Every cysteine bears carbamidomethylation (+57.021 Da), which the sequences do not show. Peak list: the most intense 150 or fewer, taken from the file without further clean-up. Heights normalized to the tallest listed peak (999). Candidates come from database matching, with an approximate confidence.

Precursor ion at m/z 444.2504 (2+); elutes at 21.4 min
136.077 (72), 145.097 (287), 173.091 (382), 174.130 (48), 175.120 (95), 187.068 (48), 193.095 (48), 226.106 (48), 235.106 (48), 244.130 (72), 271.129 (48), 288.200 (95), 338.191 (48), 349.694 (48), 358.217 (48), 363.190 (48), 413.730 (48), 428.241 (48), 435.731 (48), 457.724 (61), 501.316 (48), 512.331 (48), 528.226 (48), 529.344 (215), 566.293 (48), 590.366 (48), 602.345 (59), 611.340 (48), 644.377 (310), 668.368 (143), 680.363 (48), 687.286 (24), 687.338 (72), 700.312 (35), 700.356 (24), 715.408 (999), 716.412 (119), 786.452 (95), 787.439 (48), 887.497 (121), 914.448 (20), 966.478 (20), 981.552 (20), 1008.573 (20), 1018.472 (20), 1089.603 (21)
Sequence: TAADQILR (almost certain, 99%)
Modifications: none
Calculated mass: 886.4872 Da
Source protein: Protein EXPORTIN 1A-like (LOC101504227, A0A1S2YXB4)
Neutral mass: 886.486 Da
Residues the ladder does not order: Q5-I6
Peak annotations: 145.097 (a2), 173.091 (b2), 175.120 (y1), 244.130 (b3), 288.200 (y2), 349.694 (y6-17^2), 435.731 (precursor-17^2), 529.344 (y4), 644.377 (y5), 715.408 (y6), 716.412 (y6 M+1), 786.452 (y7), 887.497 (precursor)

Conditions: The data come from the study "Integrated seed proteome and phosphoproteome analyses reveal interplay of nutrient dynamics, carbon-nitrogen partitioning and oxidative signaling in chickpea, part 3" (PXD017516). Sample source (organism): Cicer arietinum. Digestion protease: trypsin. Spectra from TripleTOF 6600.